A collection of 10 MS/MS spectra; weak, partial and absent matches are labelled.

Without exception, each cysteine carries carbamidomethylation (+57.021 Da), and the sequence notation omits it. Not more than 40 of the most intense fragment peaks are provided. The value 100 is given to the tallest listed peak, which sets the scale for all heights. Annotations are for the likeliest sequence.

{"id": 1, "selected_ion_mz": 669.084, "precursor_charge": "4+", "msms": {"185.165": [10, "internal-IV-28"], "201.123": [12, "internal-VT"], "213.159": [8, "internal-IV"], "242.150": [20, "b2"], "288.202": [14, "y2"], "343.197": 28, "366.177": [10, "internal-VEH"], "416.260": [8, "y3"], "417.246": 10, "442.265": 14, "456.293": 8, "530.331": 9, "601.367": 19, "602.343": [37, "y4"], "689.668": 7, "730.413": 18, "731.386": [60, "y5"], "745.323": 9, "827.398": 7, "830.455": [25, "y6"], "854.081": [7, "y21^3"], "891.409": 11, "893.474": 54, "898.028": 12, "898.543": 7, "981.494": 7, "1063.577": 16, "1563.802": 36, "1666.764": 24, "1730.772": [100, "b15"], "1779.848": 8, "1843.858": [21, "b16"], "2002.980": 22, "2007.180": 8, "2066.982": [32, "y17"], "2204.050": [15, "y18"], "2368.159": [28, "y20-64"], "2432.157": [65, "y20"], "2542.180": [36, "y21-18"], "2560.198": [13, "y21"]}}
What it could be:
- LQVEHPVTEM[Oxidation]IVGQDLVEWQIR plus a potassium ion in place of a proton (+37.956 Da), site not determined (confidence 35%)
- anything else (confidence 65%)

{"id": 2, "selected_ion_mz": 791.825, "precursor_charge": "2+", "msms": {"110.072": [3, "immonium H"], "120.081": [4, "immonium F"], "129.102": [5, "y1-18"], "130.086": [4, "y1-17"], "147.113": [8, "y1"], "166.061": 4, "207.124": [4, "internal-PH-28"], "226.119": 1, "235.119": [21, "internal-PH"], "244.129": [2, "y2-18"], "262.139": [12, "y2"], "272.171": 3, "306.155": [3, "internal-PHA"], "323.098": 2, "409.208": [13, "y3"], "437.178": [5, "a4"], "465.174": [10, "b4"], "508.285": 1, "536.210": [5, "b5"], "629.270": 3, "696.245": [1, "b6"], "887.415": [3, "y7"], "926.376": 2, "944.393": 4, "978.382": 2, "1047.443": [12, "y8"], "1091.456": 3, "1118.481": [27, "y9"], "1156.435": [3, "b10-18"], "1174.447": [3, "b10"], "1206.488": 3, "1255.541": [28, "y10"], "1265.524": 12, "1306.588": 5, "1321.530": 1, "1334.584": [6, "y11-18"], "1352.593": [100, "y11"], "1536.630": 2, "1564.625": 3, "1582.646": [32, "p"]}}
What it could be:
- DDPHACYS[Formyl]TVFDK (confidence 55%)
- DDPHACYST[Formyl]VFDK (confidence 35%)
The site of the modification is ambiguous.

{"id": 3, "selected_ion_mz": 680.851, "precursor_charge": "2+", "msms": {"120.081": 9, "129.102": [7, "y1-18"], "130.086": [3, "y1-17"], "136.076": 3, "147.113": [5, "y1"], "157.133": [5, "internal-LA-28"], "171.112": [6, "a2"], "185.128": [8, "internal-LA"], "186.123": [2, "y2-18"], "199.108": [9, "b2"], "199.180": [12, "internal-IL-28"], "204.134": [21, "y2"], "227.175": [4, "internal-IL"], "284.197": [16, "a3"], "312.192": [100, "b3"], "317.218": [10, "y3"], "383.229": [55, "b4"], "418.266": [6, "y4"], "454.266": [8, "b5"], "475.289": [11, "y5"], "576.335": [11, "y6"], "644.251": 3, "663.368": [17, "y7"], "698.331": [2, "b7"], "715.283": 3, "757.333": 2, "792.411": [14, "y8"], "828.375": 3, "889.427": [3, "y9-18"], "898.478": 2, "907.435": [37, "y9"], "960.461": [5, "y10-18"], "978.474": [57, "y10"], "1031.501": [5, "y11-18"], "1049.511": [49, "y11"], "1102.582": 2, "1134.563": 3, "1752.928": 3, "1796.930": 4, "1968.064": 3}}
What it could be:
- [Formyl]-GILAADESTGTIGK (confidence 90%)
Backbone bonds with an ion: 12 of 13

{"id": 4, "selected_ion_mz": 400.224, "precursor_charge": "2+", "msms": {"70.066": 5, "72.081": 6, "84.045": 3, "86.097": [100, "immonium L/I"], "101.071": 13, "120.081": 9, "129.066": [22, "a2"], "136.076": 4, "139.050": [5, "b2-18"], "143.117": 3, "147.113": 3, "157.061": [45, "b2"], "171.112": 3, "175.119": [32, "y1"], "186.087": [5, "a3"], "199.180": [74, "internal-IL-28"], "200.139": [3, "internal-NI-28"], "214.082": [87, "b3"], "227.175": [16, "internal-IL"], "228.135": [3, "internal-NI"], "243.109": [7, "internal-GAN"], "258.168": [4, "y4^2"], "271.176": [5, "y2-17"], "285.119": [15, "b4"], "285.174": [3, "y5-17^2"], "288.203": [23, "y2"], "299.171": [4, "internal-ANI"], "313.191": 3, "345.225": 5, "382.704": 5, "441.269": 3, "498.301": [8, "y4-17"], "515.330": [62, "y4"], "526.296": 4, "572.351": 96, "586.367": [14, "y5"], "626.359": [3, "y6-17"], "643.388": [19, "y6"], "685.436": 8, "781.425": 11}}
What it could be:
- [Formyl]-GAGANILR (confidence 90%)
Backbone bonds with an ion: 5 of 7

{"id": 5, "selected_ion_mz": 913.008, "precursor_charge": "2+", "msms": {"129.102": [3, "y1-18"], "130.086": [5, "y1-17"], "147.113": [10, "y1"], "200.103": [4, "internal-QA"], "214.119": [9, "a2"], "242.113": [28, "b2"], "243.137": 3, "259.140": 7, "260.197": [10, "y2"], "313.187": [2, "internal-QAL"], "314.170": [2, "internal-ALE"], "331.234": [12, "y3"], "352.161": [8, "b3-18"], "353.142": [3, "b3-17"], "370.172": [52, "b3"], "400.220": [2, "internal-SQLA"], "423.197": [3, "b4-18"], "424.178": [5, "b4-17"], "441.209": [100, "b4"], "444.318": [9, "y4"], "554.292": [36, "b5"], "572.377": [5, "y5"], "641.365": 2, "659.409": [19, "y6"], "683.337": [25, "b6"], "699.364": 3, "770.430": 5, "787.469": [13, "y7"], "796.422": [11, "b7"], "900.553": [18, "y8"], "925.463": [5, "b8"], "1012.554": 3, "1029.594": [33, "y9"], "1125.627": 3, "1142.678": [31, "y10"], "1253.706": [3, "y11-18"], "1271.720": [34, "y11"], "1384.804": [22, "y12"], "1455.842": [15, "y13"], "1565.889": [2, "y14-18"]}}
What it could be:
- [Formyl]-NVQALEIELQSQLALK (confidence 85%)
- anything else (confidence 15%)
Backbone bonds with an ion: 14 of 15

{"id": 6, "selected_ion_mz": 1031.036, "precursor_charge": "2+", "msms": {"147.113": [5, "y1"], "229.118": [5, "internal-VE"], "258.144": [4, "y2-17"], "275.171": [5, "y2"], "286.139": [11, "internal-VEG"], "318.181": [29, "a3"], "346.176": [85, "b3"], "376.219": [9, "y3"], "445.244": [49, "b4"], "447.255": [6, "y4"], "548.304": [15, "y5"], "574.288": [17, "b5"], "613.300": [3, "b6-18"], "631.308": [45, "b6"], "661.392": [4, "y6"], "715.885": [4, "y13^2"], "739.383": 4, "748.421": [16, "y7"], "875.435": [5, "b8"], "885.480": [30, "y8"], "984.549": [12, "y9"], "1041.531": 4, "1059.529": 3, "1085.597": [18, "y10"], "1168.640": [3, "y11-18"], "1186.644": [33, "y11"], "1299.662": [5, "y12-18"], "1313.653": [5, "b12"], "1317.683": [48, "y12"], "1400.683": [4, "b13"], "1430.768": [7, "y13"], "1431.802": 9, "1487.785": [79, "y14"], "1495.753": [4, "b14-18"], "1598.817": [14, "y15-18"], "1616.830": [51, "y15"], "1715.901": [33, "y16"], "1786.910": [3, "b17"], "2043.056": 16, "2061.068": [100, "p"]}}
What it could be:
- [Formyl]-FGIVEGLMTTVHSITATQK (confidence 90%)
Backbone bonds with an ion: 16 of 18

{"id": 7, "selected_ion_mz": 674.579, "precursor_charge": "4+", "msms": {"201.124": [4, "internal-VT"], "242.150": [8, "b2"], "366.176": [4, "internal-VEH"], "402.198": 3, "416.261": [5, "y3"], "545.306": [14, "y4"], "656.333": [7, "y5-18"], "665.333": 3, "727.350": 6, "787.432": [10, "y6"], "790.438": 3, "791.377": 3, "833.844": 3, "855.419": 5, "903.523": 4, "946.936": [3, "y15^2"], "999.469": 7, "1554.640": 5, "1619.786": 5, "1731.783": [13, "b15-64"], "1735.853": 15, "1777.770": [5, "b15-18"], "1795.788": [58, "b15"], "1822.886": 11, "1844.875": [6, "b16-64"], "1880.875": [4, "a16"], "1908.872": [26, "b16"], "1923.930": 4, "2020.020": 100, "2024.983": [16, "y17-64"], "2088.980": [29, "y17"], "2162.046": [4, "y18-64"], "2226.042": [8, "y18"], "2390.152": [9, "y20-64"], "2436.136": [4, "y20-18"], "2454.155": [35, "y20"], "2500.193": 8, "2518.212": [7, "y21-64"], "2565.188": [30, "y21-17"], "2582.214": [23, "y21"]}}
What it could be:
- IQVEHPVTEM[Oxidation]IYSVDLIEEQIR with a calcium ion in place of two protons (+37.947 Da) (unlocalised) (confidence 40%)
- anything else (confidence 60%)

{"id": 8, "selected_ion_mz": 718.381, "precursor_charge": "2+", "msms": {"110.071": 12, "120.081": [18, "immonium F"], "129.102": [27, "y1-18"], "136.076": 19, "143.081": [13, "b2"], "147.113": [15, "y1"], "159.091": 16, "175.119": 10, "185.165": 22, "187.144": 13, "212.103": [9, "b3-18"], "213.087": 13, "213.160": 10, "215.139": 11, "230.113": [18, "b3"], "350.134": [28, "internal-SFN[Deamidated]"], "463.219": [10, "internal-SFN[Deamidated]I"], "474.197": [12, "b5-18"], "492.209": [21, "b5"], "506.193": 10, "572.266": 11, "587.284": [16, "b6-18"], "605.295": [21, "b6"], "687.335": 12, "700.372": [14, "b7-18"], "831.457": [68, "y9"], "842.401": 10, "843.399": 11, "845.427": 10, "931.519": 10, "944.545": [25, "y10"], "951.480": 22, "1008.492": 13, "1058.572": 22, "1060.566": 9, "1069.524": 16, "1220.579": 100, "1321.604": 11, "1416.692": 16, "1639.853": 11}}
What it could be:
- AASFN[Deamidated]IIPSSTGAAK (confidence 45%)
- AASFNIIPSSTGAAK picked at isotope +1 (confidence 30%)
- anything else (confidence 25%)
A deamidated peptide is hard to tell from a heavier isotope of the unmodified one.

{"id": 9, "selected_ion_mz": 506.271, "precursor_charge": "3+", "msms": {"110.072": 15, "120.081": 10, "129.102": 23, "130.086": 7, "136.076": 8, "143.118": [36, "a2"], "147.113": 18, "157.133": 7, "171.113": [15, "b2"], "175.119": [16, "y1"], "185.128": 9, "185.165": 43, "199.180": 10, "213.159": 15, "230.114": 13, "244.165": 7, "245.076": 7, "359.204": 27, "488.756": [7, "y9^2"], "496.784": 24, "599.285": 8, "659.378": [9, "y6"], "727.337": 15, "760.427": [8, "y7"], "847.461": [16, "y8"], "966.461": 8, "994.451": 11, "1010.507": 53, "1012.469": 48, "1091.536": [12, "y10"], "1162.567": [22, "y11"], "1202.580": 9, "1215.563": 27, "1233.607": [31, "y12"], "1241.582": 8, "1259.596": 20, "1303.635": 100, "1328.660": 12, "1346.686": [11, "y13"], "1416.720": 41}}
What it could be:
- GILAADESTGT[Formyl]IGKR (confidence 80%)
- anything else (confidence 20%)

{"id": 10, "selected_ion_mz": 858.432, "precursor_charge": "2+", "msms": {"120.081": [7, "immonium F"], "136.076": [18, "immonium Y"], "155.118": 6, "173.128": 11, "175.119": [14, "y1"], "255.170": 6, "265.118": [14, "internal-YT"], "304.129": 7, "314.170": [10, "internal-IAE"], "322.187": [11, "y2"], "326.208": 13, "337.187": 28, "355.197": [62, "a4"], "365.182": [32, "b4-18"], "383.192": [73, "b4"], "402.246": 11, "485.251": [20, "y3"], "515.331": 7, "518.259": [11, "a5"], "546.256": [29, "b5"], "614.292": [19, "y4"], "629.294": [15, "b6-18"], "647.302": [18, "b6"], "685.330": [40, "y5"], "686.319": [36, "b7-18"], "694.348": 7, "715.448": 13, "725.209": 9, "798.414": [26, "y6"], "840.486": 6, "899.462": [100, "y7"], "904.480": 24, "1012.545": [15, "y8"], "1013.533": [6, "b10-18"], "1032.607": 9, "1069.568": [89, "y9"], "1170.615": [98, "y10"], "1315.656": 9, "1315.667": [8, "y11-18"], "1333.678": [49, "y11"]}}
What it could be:
- E[Dehydrated]ASIYTGITIAEYFR (confidence 55%)
- EAS[Dehydrated]IYTGITIAEYFR (confidence 30%)
The site of the modification is ambiguous.

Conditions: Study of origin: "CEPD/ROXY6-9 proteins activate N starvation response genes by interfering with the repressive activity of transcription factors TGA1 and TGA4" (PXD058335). Species of origin: Arabidopsis thaliana. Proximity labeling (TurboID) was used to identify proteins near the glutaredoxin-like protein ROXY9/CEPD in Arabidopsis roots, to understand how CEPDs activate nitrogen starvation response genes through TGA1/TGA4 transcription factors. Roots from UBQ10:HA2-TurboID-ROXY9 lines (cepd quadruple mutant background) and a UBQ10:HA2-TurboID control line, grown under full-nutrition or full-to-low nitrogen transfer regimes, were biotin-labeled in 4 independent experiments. enzyme=trypsin. Measured on Q Exactive HF. Peaks come from MaxQuant's processed lists, in which most multiply charged fragments are given as 1+.